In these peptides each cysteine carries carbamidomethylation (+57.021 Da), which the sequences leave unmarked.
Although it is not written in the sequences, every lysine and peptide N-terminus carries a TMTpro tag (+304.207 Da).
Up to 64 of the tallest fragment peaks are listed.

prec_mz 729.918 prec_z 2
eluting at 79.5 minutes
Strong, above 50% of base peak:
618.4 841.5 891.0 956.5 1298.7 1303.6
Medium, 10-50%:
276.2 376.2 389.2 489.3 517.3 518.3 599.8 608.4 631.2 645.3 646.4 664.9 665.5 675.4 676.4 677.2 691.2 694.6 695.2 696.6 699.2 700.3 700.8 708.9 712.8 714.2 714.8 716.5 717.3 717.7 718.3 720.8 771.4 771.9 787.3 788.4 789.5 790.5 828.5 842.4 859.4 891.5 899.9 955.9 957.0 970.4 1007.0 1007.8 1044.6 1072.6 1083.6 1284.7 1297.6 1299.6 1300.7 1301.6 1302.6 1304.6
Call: ALEPLPFPDR (prob. 0.99)
Mods: only the fixed ones | Formula: C62[13C]7H108N14[15N]2O18 | Bond coverage: 6 of 9 | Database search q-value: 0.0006 | Protein: Uncharacterized protein (KY5_0196, A0A291Q141) | Position in protein: 11-20 | Species: Streptomyces formicae | Neutral mass: 1457.821 Da
Matched peaks:
y5+ 631.2
y7+ 841.5
y8+ 970.4
y9+ 1083.6
b1+ 376.2
b2+ 489.3
b3+ 618.4
b5+ 828.5
b7+ 1072.6
b9+ 1284.7
a7+ 1044.6
prec-H2O++ 720.8
y7+ iso1 842.4

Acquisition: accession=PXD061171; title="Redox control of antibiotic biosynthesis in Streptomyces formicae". Sample from Streptomyces formicae. Conditions of this sample: material: whole-cell biomass; medium: SFM agar; time: 5 days growth. Peptides were generated by digestion with trypsin. The measurements used Orbitrap Eclipse as the mass spectrometer and CID for fragmentation. The fragment scans are low resolution (about ±0.5 m/z).